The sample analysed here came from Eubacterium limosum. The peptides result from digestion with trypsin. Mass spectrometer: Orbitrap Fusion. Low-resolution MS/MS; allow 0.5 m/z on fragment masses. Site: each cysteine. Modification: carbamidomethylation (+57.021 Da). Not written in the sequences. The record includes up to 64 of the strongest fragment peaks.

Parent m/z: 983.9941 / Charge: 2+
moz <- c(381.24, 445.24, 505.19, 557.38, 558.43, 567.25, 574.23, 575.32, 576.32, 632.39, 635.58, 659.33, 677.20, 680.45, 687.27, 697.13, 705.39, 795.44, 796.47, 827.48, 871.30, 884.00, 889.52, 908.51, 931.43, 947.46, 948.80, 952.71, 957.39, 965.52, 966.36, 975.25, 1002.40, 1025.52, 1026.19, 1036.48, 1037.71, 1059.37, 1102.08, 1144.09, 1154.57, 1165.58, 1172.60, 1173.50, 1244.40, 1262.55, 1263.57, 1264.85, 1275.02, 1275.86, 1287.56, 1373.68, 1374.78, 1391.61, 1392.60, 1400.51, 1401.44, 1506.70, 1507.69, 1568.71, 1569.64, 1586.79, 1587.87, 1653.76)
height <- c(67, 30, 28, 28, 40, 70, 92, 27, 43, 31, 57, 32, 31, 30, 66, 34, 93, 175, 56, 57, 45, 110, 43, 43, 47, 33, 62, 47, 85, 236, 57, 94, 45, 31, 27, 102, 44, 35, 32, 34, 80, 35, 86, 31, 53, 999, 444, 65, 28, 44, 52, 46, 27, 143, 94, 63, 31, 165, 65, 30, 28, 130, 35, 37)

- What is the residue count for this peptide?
  Residue count: 17.

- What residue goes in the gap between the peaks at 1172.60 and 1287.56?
  Subtraction gives 114.96, which matches the residue mass of aspartate (D) (115.03).

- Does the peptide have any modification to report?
  No, none to report.

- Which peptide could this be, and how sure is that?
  {"LSIFDEPEAGIDLWSFK": "99%"}

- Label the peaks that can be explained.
  381.24 [y3] | 558.43 [b5-H2O] | 567.25 [y4] | 574.23 [y10-H2O++] | 576.32 [b5] | 680.45 [y5] | 705.39 [b6] | 795.44 [y6] | 796.47 [y6 iso1] | 827.48 [y14++] | 884.00 [y15++] | 908.51 [y7] | 931.43 [b8] | 947.46 [y8-H2O] | 965.52 [y8] | 966.36 [y8 iso1] | 975.25 [precursor-H2O++] | 1002.40 [b9] | 1036.48 [y9] | 1059.37 [b10] | 1154.57 [b11-H2O] | 1165.58 [y10] | 1172.60 [b11] | 1173.50 [b11 iso1] | 1262.55 [y11] | 1263.57 [y11 iso1] | 1287.56 [b12] | 1373.68 [y12-H2O] | 1374.78 [y12-H2O iso1] | 1391.61 [y12] | 1392.60 [y12 iso1] | 1506.70 [y13] | 1507.69 [y13 iso1] | 1568.71 [b14-H2O] | 1569.64 [b14-H2O iso1] | 1586.79 [b14] | 1587.87 [b14 iso1] | 1653.76 [y14]